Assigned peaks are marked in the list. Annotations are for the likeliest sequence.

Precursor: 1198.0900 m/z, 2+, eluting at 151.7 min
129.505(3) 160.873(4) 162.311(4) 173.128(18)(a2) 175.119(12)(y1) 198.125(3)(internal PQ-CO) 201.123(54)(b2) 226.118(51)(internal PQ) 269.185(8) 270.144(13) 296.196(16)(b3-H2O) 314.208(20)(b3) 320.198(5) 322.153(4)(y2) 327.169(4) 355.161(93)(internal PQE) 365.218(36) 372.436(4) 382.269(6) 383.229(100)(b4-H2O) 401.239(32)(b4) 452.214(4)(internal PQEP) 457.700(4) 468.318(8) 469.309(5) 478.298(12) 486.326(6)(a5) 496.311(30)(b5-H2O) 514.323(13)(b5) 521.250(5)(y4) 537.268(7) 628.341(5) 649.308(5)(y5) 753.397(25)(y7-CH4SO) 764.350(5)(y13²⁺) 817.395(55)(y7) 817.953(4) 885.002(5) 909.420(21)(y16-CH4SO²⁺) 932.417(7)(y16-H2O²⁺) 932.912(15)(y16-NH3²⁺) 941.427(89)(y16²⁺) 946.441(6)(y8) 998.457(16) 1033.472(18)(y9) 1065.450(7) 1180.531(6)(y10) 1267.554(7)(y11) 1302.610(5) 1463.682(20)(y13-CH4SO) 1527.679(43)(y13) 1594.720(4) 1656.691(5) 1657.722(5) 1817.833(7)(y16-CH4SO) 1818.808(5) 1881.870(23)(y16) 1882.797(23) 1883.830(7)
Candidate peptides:
1) SLLSLPQEPYSFSEPAQQAM(+15.99)R	0.99
Chemical formula: C105H163N27O35S; Calculated mass: 2394.1526 Da; Error: +5.4 ppm; Explained intensity: 79%; Taxon: Homo sapiens; Precursor neutral mass: 2394.165 Da

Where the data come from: Species: Homo sapiens. Sample details: material: prostate tissue, FFPE radical prostatectomy; method: Super-SILAC spike-in standard, Q Exactive; extract: whole cell protein extract, FASP digest, SAX fractionation. Peptides were fragmented with HCD.